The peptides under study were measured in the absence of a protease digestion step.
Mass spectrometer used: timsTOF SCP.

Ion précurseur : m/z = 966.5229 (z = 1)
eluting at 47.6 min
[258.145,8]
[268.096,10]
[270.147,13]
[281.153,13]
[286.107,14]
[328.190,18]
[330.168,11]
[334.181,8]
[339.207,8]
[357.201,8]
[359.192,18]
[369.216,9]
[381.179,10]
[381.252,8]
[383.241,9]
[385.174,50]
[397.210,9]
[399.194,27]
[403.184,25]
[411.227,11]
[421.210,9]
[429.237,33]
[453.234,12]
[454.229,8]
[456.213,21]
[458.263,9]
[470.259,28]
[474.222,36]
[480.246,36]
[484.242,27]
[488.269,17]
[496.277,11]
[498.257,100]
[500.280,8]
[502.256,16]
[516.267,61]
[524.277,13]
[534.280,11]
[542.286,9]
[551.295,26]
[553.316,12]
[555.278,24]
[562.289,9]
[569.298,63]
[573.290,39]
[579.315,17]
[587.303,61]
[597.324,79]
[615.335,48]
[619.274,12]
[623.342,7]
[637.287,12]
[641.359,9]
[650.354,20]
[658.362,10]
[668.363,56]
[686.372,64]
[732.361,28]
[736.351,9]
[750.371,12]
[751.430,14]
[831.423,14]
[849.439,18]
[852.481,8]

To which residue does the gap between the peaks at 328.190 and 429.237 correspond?
The residue mass of threonine (T) is 101.048, which matches the gap of 101.047.

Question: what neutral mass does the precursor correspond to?
Subtract 1.00728 from the m/z and multiply the result by 1: 965.516 Da.

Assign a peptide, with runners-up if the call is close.
VLDTSVAYV (very strong)

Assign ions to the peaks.
* 258.145 = int. SVA
* 281.153 = y2+
* 328.190 = b3+
* 330.168 = int. LDT
* 334.181 = y3-H2O+
* 359.192 = int. TSVA
* 403.184 = int. DTSV
* 411.227 = b4-H2O+
* 421.210 = int. SVAY
* 429.237 = b4+
* 488.269 = a5+
* 498.257 = b5-H2O+
* 516.267 = b5+
* 597.324 = b6-H2O+
* 615.335 = b6+
* 668.363 = b7-H2O+
* 686.372 = b7+
* 736.351 = y7-H2O+
* 831.423 = b8-H2O+
* 849.439 = b8+

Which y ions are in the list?
y2.

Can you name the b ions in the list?
b3, b4, b5, b6, b7 and b8.